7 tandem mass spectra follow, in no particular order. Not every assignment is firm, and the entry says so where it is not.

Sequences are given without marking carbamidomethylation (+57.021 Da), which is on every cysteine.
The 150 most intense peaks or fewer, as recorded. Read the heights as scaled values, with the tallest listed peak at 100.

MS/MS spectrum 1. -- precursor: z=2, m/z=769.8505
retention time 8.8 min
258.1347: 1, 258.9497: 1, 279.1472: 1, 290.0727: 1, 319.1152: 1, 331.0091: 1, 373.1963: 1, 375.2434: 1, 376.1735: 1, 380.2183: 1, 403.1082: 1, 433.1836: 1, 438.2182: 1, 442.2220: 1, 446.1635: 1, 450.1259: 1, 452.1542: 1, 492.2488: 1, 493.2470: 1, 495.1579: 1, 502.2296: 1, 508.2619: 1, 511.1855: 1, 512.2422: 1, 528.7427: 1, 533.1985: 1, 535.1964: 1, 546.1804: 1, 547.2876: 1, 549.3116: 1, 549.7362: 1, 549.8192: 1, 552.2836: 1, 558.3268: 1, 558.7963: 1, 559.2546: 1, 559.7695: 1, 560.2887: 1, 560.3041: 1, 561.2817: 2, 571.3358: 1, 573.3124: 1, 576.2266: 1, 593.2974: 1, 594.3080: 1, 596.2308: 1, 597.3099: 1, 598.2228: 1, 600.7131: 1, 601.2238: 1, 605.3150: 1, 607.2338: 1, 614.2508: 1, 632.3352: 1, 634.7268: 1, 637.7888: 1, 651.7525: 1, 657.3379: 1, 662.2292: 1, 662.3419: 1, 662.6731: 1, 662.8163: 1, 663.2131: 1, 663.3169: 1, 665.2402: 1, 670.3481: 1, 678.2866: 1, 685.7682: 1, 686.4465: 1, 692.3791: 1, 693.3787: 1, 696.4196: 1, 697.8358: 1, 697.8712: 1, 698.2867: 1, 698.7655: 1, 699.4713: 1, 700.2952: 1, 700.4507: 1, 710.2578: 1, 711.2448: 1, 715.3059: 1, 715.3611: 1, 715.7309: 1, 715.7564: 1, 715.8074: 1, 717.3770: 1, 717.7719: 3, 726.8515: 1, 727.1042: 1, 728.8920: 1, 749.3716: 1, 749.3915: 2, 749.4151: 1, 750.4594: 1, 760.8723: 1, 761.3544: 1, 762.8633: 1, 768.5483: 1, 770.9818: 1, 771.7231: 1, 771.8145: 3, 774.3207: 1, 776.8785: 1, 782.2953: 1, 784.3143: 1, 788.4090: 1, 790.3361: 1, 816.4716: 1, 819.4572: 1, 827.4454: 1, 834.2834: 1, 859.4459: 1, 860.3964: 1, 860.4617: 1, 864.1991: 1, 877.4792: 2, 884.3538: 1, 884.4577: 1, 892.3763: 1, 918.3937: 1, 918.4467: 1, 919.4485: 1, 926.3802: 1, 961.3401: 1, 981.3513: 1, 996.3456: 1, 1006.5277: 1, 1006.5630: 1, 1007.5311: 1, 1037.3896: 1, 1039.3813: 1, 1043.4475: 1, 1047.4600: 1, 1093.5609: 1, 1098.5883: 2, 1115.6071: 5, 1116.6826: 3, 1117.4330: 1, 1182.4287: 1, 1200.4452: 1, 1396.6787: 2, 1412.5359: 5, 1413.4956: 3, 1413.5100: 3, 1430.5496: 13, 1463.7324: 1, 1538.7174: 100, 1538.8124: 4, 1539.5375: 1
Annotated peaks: 492.25 = y4+, 547.29 = y10++, 593.30 = y5+, 662.23 = b7+, 697.84 = y13++, 749.39 = y7+, 790.34 = b8+, 860.46 = y8-NH3+, 877.48 = y8+, 1006.53 = y9+, 1007.53 = y9+ isotope, 1047.46 = b11+, 1093.56 = y10+
Peptide: SGADDSEKGVTSTER
Confidence in the match: 0.60

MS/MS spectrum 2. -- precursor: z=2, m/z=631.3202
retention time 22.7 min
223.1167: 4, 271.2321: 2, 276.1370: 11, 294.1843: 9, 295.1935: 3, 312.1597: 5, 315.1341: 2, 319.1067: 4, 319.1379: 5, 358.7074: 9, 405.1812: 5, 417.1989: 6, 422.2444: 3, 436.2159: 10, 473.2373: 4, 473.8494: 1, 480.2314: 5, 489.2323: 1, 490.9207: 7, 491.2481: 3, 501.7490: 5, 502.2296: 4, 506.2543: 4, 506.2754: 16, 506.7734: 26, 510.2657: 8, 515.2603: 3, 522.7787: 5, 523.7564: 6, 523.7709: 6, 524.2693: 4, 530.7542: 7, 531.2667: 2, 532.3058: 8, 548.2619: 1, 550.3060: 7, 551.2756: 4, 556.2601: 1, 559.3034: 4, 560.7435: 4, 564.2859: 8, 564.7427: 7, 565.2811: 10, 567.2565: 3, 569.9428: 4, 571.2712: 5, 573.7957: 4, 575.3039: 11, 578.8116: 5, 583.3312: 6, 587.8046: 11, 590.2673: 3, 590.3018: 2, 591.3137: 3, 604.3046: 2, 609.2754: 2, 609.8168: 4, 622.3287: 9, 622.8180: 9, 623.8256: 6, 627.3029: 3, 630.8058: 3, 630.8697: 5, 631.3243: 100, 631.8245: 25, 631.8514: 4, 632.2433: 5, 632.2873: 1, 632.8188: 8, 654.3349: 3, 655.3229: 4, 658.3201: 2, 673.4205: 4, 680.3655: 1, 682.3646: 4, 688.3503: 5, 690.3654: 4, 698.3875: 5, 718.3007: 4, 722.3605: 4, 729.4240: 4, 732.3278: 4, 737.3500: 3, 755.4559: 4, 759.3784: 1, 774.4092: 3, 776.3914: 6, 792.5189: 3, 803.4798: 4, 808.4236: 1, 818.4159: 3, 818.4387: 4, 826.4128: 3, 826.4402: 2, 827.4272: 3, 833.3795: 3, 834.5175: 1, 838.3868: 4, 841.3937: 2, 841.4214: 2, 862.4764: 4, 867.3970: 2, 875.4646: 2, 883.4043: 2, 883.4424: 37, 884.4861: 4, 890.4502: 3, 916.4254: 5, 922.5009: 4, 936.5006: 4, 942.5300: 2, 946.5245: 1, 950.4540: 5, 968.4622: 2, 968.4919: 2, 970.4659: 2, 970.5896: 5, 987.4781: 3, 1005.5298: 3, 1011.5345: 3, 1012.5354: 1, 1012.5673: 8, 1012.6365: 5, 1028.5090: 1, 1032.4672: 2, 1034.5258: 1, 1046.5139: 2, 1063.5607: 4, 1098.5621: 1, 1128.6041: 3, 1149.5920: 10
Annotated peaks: 294.18 = y2+, 422.24 = y3+, 506.28 = y8++, 550.31 = y4+, 587.80 = y9++, 631.32 = precursor++, 631.82 = precursor++ isotope, 826.41 = y6+, 883.44 = y7+, 950.45 = b8-H2O+, 968.46 = b8+, 1011.53 = y8+, 1012.54 = y8+ isotope
Peptide: SYKGEFQQFK
Confidence in the match: 0.90
Modified residues: none
Monoisotopic mass: 1260.6139 Da
Explained intensity: 31%
Residues the ladder does not order: E5-F6, F9-K10

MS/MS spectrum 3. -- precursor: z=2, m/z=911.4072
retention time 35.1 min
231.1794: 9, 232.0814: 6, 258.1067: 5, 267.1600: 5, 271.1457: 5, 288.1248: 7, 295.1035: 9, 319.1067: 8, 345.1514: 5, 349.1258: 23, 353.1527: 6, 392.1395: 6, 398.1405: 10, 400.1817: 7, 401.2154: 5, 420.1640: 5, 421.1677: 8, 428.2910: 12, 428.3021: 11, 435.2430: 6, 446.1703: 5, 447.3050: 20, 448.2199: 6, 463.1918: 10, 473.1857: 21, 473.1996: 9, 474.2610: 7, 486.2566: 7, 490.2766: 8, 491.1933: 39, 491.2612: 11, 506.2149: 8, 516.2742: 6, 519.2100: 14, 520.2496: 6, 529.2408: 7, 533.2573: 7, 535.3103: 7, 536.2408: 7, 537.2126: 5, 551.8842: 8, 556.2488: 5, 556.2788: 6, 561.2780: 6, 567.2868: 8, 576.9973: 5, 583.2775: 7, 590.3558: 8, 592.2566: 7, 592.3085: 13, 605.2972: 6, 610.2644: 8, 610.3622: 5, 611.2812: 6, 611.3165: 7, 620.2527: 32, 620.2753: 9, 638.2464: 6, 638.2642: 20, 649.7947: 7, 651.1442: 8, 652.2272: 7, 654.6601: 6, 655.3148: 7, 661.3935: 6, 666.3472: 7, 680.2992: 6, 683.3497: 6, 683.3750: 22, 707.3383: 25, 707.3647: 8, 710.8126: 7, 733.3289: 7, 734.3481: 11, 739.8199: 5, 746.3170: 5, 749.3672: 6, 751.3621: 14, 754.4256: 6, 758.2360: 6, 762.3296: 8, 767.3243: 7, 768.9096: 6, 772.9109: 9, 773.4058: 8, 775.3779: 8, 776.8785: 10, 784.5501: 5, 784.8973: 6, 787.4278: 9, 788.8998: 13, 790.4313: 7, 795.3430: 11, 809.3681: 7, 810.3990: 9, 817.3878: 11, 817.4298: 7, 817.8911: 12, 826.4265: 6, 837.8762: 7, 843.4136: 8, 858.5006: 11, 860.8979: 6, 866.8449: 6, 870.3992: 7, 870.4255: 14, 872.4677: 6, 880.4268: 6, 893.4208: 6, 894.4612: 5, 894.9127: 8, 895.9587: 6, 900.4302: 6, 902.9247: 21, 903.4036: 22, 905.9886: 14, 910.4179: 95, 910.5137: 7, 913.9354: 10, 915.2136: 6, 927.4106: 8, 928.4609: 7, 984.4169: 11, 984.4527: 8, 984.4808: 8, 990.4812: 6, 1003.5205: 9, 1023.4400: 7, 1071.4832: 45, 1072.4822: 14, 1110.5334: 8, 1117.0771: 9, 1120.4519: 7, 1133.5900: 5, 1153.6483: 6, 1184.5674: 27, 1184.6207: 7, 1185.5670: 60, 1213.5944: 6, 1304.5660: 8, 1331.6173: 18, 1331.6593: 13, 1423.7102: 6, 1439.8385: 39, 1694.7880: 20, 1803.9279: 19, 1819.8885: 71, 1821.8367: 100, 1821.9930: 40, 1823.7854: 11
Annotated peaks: 319.11 = internal SCA, 349.13 = b3+, 420.16 = b4+, 473.19 = b5-H2O+, 491.19 = b5+, 491.26 = y5+, 536.24 = y10++, 592.31 = y6+, 620.25 = b6-H2O+, 638.26 = b6+, 707.34 = y7+, 733.33 = b7-H2O+, 751.36 = b7+, 817.39 = y15++, 817.89 = y15++ isotope, 860.90 = y16++, 870.40 = y8+, 984.45 = y9+, 1071.48 = y10+, 1072.48 = y10+ isotope, 1184.57 = y11+, 1331.62 = y12+
Peptide: TSCAAFLSNYDTSSAAR
Confidence in the match: 0.99
Modified residues: only the fixed ones
Monoisotopic mass: 1820.7999 Da
Explained intensity: 21%
Residues the ladder does not order: S13-R17

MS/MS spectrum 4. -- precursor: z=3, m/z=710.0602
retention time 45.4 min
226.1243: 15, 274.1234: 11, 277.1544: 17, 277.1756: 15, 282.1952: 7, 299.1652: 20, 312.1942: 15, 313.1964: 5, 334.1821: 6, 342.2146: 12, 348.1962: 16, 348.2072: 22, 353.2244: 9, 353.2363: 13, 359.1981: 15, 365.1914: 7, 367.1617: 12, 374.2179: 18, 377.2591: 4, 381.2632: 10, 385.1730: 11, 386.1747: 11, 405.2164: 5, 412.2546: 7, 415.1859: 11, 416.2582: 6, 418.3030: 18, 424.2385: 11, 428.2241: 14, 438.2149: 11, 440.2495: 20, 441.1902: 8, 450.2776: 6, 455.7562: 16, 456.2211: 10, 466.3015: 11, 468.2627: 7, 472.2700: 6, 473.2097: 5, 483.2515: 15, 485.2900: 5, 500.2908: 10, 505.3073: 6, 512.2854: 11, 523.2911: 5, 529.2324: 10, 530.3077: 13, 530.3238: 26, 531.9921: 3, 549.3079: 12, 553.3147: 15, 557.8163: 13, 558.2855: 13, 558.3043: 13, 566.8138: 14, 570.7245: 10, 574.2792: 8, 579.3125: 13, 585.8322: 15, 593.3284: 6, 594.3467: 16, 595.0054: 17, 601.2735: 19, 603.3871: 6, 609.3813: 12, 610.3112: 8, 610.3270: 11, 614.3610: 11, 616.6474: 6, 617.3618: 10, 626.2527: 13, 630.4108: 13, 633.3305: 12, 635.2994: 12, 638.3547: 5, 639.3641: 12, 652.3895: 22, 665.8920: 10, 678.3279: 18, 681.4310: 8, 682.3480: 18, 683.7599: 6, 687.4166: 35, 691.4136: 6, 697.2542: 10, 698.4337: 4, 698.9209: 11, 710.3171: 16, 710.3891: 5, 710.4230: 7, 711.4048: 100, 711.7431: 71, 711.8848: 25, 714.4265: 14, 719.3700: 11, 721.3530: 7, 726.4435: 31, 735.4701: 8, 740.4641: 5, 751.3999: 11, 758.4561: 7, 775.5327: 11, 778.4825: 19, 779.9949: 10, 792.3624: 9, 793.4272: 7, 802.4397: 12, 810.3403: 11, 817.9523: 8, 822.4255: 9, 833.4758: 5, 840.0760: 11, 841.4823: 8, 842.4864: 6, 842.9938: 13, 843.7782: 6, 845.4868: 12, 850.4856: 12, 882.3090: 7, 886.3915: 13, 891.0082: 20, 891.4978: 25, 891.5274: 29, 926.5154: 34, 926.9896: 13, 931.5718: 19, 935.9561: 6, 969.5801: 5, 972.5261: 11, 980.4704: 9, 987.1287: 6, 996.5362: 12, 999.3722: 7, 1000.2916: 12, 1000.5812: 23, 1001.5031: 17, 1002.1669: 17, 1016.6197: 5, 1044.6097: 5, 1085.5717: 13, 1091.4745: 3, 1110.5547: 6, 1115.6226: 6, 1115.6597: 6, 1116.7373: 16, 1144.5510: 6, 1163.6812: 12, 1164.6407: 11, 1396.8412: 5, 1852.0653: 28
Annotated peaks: 277.15 = b2+, 348.20 = b3+, 505.31 = y4+, 574.28 = b5+, 698.92 = y13++, 833.48 = y16-H2O++, 891.01 = y17++, 926.52 = y18++, 1044.61 = y9+, 1115.66 = y10+, 1396.84 = y13+, 1852.07 = y18+
Peptide: LYAPESAPALALNAQIEKTK
Confidence in the match: 0.60

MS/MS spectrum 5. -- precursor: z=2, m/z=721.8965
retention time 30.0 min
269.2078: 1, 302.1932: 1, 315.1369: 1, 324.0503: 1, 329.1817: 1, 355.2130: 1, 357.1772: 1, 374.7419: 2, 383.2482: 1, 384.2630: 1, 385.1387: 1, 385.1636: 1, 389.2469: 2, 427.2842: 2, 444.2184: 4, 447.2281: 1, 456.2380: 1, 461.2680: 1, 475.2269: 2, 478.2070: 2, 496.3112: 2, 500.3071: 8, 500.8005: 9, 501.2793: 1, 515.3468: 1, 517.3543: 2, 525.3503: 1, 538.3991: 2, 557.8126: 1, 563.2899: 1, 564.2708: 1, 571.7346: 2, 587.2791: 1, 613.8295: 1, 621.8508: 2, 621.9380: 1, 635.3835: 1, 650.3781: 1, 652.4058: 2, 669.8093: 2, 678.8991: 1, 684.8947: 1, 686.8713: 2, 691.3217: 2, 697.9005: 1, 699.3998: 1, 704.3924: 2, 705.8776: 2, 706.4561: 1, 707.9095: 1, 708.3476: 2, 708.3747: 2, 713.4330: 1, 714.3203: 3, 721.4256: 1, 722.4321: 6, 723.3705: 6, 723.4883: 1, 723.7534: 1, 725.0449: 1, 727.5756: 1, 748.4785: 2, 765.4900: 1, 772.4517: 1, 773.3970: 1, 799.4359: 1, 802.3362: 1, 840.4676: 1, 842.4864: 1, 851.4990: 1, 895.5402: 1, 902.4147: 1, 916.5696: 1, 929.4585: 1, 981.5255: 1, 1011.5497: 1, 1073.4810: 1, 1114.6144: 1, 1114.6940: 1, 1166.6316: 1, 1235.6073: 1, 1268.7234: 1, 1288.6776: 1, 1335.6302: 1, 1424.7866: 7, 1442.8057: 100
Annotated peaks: 329.18 = b3+, 374.74 = y6-NH3++, 383.25 = y6++, 427.28 = y3-NH3+, 444.22 = b4+, 500.31 = y8++, 515.35 = y4+, 557.81 = y9++, 621.85 = y10++, 635.38 = y5-NH3+, 652.41 = y5+, 765.49 = y6+, 773.40 = b7-H2O+, 1114.61 = y9+, 1442.81 = precursor+
Peptide: SIQDAYIHAIRR
Confidence in the match: 0.90
Modified residues: none
Monoisotopic mass: 1441.7790 Da
Explained intensity: 56%
Residues the ladder does not order: S1-I2, A5-Y6, A9-R12

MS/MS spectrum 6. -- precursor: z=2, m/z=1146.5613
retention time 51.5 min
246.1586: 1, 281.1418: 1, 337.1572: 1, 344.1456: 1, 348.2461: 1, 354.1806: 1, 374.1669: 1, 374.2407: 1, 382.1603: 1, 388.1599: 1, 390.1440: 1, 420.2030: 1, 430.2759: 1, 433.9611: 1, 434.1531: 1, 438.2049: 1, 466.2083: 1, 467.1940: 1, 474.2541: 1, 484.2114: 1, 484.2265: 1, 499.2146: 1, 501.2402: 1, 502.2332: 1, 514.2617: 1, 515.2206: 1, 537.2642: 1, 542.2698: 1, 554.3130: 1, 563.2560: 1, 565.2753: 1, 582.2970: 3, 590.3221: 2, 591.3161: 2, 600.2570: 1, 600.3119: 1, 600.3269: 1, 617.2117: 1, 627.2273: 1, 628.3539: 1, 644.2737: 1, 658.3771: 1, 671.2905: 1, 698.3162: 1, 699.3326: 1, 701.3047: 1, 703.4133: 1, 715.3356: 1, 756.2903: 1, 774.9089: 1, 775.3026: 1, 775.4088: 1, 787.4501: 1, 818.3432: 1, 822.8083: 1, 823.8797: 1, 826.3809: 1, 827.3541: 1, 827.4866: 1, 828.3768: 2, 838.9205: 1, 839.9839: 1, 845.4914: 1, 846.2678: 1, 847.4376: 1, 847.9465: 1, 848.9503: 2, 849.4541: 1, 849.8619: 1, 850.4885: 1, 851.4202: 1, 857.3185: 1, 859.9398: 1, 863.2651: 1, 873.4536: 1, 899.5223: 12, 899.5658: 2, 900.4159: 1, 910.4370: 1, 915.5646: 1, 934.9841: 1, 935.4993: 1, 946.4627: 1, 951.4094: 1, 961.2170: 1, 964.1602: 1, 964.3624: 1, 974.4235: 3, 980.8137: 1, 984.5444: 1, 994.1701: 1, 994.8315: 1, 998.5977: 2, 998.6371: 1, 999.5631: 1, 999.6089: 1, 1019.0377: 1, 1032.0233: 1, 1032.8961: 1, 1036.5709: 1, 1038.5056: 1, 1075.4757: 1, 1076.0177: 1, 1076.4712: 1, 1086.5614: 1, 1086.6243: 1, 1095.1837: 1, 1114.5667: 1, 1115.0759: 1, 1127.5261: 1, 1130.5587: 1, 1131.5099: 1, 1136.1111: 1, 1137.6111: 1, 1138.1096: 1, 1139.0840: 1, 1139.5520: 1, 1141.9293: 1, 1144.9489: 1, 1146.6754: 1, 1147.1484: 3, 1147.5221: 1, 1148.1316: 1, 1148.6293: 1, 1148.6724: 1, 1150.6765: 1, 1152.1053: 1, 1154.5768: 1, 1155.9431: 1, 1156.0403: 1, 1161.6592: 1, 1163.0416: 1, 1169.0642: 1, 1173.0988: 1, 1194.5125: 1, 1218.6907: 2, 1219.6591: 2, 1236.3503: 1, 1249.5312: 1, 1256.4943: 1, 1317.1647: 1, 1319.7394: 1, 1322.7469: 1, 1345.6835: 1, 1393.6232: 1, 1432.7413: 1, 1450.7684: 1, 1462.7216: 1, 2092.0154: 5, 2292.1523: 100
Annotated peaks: 246.16 = y2+, 354.18 = b4-H2O+, 430.28 = y4+, 484.21 = b5-NH3+, 501.24 = b5+, 582.30 = b6-H2O+, 590.32 = y5+, 600.31 = b6+, 698.32 = b7-NH3+, 715.34 = b7+, 826.38 = b8-H2O+, 827.35 = b8-NH3+, 899.52 = y8+, 998.60 = y9+, 999.61 = y9+ isotope, 1131.51 = b11+, 1161.66 = y10+, 1218.69 = y11+, 1319.74 = y12+, 1393.62 = b13+, 2092.02 = y19+, 2292.15 = precursor+
Peptide: TVGNEVDEETGYVPVICAIAR
Confidence in the match: 0.90
Modified residues: only the fixed ones
Monoisotopic mass: 2291.1104 Da
Explained intensity: 55%
Residues the ladder does not order: T1-V2, G3-E5, P14-I16, A18-I19, A20-R21

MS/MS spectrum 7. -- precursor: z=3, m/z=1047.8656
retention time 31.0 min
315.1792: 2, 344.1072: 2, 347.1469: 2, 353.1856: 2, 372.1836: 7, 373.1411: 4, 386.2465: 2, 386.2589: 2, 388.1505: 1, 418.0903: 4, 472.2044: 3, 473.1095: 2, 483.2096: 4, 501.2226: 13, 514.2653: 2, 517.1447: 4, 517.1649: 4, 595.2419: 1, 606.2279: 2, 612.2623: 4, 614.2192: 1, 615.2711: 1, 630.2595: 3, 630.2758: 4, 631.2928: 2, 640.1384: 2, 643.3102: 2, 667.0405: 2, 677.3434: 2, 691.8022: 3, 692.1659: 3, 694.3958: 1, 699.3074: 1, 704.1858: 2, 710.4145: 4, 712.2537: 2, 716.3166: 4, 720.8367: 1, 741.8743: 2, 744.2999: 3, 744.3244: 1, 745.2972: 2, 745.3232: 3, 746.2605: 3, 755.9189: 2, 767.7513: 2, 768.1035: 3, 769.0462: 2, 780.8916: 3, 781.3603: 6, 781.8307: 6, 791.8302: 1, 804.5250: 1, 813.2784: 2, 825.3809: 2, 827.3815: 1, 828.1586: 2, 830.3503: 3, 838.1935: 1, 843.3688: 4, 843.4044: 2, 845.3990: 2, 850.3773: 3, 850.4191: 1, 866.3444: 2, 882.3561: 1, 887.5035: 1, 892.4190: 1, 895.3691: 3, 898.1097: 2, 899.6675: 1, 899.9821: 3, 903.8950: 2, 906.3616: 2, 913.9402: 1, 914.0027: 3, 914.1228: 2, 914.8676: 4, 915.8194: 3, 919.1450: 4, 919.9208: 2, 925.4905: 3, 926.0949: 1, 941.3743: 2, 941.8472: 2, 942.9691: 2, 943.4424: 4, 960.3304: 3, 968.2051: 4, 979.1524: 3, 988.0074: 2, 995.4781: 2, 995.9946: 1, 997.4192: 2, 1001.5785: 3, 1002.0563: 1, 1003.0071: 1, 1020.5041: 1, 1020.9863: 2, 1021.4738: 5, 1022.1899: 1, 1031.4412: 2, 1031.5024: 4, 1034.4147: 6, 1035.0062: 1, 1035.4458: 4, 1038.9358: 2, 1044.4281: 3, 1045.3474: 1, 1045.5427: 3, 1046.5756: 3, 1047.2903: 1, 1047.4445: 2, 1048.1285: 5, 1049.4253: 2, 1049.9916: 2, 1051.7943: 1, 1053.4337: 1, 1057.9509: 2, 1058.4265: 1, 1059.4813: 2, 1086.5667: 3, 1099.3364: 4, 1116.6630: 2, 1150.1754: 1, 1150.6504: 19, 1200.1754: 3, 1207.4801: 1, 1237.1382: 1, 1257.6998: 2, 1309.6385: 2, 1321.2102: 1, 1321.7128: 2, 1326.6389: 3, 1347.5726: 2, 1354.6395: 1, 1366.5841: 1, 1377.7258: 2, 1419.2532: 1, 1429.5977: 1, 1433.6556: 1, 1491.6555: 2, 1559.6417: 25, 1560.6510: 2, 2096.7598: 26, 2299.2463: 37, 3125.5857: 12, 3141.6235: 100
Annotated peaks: 372.18 = b3+, 386.25 = y4+, 483.21 = b4-H2O+, 501.22 = b4+, 612.26 = b5-H2O+, 630.26 = b5+, 716.32 = a6+, 744.30 = b6+, 745.30 = b6+ isotope, 825.38 = b7-H2O+, 843.37 = b7+, 1321.21 = y26++, 1321.71 = y26++ isotope, 2299.25 = y23+
Peptide: [+42.0106]-SIEEENVPTTVDSGAADTTVKSPEKKPAAK
Confidence in the match: 0.60

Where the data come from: Organism(s): Arabidopsis thaliana. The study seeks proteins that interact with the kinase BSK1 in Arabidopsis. Seedling proteins extracted in sucrose/Tris buffer, anti-GFP magnetic bead immunoprecipitation, DTT reduction, iodoacetamide alkylation, trypsin digestion; Easy-nLC 1200 coupled to timsTOF Pro LC-MS/MS. Recorded for this sample: material: seedlings; time: 10 days; extract: anti-GFP immunoprecipitation. The proteins were cleaved with trypsin. Acquired on timsTOF Pro with CID.